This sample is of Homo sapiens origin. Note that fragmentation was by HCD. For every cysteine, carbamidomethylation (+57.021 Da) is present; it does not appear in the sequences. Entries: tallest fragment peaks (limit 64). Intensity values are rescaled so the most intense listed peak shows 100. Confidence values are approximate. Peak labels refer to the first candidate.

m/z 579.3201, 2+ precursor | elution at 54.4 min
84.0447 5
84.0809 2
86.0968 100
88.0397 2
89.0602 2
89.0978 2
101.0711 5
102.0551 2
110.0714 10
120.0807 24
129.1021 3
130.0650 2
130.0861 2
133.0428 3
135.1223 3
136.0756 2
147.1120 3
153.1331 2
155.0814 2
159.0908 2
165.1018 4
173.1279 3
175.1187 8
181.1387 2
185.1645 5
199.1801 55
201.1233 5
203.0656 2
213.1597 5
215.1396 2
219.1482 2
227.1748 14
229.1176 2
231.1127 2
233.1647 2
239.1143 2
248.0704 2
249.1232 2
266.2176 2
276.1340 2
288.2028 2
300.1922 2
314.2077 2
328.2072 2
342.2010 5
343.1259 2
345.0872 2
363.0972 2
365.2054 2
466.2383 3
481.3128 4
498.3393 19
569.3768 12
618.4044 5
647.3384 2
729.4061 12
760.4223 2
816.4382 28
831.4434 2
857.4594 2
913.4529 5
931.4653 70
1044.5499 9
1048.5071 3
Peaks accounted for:
* 175.1187 = y1
* 288.2028 = y2
* 498.3393 = y4
* 569.3768 = y5
* 729.4061 = y6
* 365.2054 = y6 2+
* 816.4382 = y7
* 931.4653 = y8
* 466.2383 = y8 2+
* 1044.5499 = y9
* 227.1748 = b2
* 342.2010 = b3
* 481.3128 = y4-NH3
* 913.4529 = y8-H2O
* 199.1801 = a2
* 314.2077 = a3
* 201.1233 = int(LD-CO)
* 203.0656 = int(DS)
* 229.1176 = int(LD)
* 248.0704 = int(SC)
* 345.0872 = int(DSC-H2O)
* 363.0972 = int(DSC)
* 86.0968 = immonium L/I
* 88.0397 = immonium D
* 133.0428 = immonium C(cam)
What it could be: {"LLDSCAPLLR": "99%"}
Elemental formula: C50H88N14O15S | Calculated mass: 1156.6274 Da | Mass error: -1.5 ppm | Matched intensity: 74% | Backbone bonds with an ion: 8 of 9 | Protein: Stalled ribosome sensor GCN1 (GCN1, Q92616) | Observed mass: 1156.626 Da